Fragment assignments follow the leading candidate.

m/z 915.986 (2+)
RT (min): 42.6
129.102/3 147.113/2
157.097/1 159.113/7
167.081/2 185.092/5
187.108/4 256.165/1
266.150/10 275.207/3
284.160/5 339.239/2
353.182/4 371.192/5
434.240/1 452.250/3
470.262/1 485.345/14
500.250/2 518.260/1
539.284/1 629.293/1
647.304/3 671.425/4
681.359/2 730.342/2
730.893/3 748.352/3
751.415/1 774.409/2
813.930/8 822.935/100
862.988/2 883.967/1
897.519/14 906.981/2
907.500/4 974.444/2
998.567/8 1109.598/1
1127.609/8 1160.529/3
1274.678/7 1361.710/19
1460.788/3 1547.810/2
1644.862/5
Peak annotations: y1 at 147.113, y2 at 275.207, y4 at 485.345, y5 at 671.425, y7 at 897.519, y8 at 998.567, y9 at 1127.609, y10 at 1274.678, y11 at 1361.710, y11²⁺ at 681.359, y12 at 1460.788, y12²⁺ at 730.893, y13 at 1547.810, y13²⁺ at 774.409, y14 at 1644.862, y14²⁺ at 822.935, b2 at 187.108, b3 at 284.160, b4 at 371.192, b5 at 470.262, y1-H2O at 129.102, y9-H2O at 1109.598, y14-H2O²⁺ at 813.930, b3-H2O at 266.150, b4-H2O at 353.182, b5-H2O at 452.250, b6-H2O at 539.284, a2 at 159.113, a3 at 256.165, parent-H2O²⁺ at 906.981, int. PS-CO at 157.097, int. PS-H2O at 167.081, int. PS at 185.092, int. PIK at 339.239, int. PSVSF at 518.260, int. PSVSFE at 647.304, int. PEWPIK at 751.415
Peptide: SVPSVSFETPEWPIKK
Posterior probability: 99%
PTMs: none | Theoretical neutral mass: 1829.9564 Da | Share of listed intensity explained: 93% | Bond coverage: 12 of 15 | Residues the ladder does not order: S1-V2, P10-E11, P13-I14

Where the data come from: Conditions of this sample: run type: standard. Fragmentation: HCD. Source: synthetic peptides.